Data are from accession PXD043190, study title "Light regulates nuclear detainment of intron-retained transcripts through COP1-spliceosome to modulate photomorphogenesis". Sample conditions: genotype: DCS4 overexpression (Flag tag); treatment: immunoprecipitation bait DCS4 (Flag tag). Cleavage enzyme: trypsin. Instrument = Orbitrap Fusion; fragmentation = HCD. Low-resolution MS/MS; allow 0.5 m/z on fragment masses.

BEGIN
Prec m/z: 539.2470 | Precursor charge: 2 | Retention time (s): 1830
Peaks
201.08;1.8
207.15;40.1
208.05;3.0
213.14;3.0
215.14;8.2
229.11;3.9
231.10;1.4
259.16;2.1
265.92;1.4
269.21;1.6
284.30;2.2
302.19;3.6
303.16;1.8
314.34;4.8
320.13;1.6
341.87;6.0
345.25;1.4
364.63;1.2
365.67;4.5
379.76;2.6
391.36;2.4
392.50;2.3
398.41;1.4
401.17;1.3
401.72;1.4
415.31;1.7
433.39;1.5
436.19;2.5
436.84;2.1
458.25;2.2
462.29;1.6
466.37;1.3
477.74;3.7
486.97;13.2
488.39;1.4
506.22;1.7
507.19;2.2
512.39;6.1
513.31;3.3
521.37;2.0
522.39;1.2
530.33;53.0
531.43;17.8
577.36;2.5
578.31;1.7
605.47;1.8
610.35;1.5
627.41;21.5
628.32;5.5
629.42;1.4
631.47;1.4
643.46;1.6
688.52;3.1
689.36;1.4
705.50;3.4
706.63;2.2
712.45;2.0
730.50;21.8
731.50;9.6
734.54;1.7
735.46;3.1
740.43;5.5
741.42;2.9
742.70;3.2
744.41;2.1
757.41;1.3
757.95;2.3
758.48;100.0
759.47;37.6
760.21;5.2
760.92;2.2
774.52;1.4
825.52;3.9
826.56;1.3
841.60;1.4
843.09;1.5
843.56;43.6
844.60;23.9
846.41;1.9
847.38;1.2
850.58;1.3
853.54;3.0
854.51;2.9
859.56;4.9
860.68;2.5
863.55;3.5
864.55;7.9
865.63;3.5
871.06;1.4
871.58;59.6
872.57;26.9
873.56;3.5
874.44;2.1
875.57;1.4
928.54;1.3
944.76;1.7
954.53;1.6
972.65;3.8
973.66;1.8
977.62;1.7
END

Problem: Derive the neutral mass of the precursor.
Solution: Multiplying (m/z − 1.00728) by 2 gives a neutral mass of 1076.479 Da.

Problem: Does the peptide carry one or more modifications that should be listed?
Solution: No, there is none to report.

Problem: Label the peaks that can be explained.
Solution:
207.15 → y2 +TS
627.41 → b5
758.48 → b6 +M
871.58 → b7 +I
972.65 → b8 +T
486.97 → b8++
302.19 → y3-H2O
512.39 → b4-H2O
740.43 → b6-H2O
853.54 → b7-H2O
730.50 → a6
628.32 → b5 isotope
759.47 → b6 isotope
872.57 → b7 isotope
973.66 → b8 isotope

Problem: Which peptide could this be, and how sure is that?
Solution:
1) EREDPMITS, probability 0.99